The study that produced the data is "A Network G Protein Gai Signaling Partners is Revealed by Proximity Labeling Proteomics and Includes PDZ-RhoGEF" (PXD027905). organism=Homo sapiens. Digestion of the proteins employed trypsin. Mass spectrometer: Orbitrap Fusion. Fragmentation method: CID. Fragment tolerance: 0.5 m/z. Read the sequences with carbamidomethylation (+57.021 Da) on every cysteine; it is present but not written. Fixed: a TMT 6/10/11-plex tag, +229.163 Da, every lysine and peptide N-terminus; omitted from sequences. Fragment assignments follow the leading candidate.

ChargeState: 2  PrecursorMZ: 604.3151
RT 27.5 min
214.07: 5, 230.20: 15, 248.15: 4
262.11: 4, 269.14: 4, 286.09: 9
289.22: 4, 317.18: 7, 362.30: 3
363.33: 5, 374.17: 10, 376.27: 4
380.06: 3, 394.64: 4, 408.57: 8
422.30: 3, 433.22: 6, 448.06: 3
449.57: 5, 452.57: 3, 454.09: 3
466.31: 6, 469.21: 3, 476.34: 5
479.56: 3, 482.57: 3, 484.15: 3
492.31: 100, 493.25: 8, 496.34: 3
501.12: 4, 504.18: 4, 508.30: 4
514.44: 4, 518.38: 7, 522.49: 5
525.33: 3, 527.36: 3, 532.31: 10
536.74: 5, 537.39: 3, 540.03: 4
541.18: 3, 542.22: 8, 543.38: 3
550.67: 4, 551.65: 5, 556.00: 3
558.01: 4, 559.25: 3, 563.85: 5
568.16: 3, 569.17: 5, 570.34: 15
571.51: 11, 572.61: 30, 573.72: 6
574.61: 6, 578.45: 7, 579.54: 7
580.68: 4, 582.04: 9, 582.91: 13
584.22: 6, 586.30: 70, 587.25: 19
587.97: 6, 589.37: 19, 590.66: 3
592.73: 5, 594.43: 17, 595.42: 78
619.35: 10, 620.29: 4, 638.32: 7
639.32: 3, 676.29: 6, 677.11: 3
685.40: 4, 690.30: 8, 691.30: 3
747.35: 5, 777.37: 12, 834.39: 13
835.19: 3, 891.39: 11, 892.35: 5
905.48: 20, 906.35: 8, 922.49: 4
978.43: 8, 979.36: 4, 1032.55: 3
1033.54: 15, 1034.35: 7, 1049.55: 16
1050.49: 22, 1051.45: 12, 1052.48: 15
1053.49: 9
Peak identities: y2-NH3 or y6-H2O 2+ at 286.09; a1 at 289.22; b1 at 317.18; y3 or b2 at 374.17; a3 at 433.22; b4 at 532.31; y6 at 589.37; precursor-H2O 2+ at 595.42; b5 at 619.35; b5 13C at 620.29; y7 at 676.29; b6 at 690.30; b6 13C at 691.30; y8 at 747.35; b7 at 777.37; y9 or b8 at 834.39; y10 at 891.39; y10 13C at 892.35; b9 at 905.48; b9 13C at 906.35; b10 at 1033.54; b10 13C at 1034.35
Call: SGSASASGAQR [99%]
Calculated monoisotopic mass: 1206.6156 Da; Precursor error: +0.1 ppm; Backbone bonds with an ion: 8 of 10; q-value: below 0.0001; Species: Homo sapiens; Neutral mass: 1206.616 Da; Order not fixed by the main ion series: G2-S3, G8-A9